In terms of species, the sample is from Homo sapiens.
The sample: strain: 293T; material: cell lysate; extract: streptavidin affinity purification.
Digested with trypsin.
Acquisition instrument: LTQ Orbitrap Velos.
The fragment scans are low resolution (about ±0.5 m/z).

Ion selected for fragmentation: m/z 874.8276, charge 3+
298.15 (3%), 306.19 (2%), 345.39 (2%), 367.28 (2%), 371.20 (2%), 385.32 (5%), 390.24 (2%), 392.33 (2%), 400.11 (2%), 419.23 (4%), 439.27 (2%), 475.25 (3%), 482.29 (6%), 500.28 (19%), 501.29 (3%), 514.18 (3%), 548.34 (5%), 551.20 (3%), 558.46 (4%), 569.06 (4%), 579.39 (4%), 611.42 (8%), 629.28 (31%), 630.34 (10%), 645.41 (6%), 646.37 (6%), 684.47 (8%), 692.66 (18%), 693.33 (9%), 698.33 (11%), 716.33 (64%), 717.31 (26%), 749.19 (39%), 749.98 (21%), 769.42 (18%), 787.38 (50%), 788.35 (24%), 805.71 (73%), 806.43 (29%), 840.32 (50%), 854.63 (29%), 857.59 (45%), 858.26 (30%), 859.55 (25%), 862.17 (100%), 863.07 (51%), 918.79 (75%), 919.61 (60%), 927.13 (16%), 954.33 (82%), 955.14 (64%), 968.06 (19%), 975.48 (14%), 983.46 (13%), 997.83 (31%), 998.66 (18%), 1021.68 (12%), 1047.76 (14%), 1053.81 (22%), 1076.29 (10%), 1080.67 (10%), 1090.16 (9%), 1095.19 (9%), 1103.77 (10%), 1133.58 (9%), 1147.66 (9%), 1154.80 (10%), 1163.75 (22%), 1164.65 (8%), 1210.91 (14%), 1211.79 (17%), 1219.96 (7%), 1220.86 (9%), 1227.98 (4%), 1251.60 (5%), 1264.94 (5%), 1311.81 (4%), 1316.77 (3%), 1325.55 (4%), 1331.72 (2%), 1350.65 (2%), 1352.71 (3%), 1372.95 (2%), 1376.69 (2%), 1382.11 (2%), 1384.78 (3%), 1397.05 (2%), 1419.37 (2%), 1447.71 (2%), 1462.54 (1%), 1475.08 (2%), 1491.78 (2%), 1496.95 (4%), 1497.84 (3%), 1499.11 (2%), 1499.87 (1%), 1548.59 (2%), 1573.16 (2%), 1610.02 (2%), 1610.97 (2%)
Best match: ITGM(ox)LLELSPAQLLLLLASEDSLR(+10) (0.90)
Molecular formula: C110[13C]6H202N24[15N]4O37S
Calculated monoisotopic mass: 2621.4589 Da
Intensity explained: 50%
From protein: E3 ubiquitin-protein ligase UBR5 (UBR5, O95071)
Residues: 2416-2439
Taxon: Homo sapiens
Stretches of unproven order: I1-M4, E7-Q12
Peak assignments: 298.15 = y2, 385.32 = y3, 500.28 = y4, 629.28 = y5, 716.33 = y6, 787.38 = y7, 1352.71 = y12, 419.23 = b4, 645.41 = b6, 692.66 = b13^2, 1496.95 = b14, 749.19 = b14^2, 1610.02 = b15, 805.71 = b15^2, 862.17 = b16^2, 918.79 = b17^2, 954.33 = b18^2, 997.83 = b19^2, 1219.96 = b23^2, 482.29 = y4-H2O, 698.33 = y6-H2O, 769.42 = y7-H2O, 514.18 = b5-H2O, 1210.91 = b23-H2O^2, 859.55 = y16-H2O^2 or a8, 501.29 = y4 M+1, 630.34 = y5 M+1, 717.31 = y6 M+1, 788.35 = y7 M+1, 1497.84 = b14 M+1, 1610.97 = b15 M+1